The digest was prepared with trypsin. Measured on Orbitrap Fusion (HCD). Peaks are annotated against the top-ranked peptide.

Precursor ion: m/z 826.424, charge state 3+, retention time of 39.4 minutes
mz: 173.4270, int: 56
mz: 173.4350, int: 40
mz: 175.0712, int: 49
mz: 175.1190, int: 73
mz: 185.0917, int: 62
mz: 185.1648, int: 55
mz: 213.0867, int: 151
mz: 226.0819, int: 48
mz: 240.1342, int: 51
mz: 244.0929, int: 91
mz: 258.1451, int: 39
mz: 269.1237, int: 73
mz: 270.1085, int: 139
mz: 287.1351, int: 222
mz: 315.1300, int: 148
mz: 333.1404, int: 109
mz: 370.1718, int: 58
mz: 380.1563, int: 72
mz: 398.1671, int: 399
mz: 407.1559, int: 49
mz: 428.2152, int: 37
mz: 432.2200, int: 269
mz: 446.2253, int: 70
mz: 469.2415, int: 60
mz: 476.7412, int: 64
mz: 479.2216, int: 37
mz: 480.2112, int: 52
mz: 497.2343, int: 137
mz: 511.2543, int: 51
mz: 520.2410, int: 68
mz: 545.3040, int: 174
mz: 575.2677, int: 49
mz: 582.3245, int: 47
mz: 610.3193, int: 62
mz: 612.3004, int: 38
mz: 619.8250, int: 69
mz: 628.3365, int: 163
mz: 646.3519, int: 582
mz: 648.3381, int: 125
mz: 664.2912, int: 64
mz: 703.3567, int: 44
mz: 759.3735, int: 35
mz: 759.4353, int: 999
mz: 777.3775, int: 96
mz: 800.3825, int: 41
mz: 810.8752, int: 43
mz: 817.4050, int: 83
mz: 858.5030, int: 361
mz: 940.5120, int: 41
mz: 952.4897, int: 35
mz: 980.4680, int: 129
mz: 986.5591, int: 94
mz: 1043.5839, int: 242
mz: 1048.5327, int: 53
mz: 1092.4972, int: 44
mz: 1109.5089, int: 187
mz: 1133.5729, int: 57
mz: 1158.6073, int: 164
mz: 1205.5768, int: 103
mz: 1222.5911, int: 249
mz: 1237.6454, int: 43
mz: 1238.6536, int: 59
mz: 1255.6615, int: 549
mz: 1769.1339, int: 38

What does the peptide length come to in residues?
Residues: 23.

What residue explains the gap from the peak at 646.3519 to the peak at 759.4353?
Gap of 113.0834 observed, consistent with residue mass 113.0841 for leucine or isoleucine (L/I).

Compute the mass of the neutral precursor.
Evaluating 3 × (m/z − 1.00728) gives 2476.250 Da.

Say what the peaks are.
759.4353 (y7) | 646.3519 (y6) | 1255.6615 (y12) | 398.1671 (internal PDGQ) | 858.5030 (y8) | 432.2200 (y4) | 1222.5911 (b11) | 1043.5839 (y10) | 287.1351 (y2-NH3) | 1109.5089 (b10) | 545.3040 (y5) | 1158.6073 (y11) | 628.3365 (y12^2) | 213.0867 (internal PD) | 315.1300 (b4-H2O) | 270.1085 (internal PDG) | 497.2343 (internal PDGQV) | 980.4680 (b9) | 333.1404 (b4) | 1205.5768 (b11-NH3) | 986.5591 (y9) | 244.0929 (b3-H2O) | 817.4050 (b8) | 175.1190 (y1) | 446.2253 (b5) | 619.8250 (y12-NH3^2) | 520.2410 (internal NYEL) | 610.3193 (internal PDGQVI) | 185.0917 (internal PD-CO) | 1238.6536 (y12-H2O 13C) | 240.1342 (internal EK-H2O) | 575.2677 (b6) | 175.0712 (b2) | 407.1559 (internal NYE) | 703.3567 (b7) | 1237.6454 (y12-H2O) | 800.3825 (b8-NH3) | 258.1451 (internal EK) | 428.2152 (b5-H2O)

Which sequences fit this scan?
SSSAIEKNYELPDGQVITIGAER (prob. 0.99)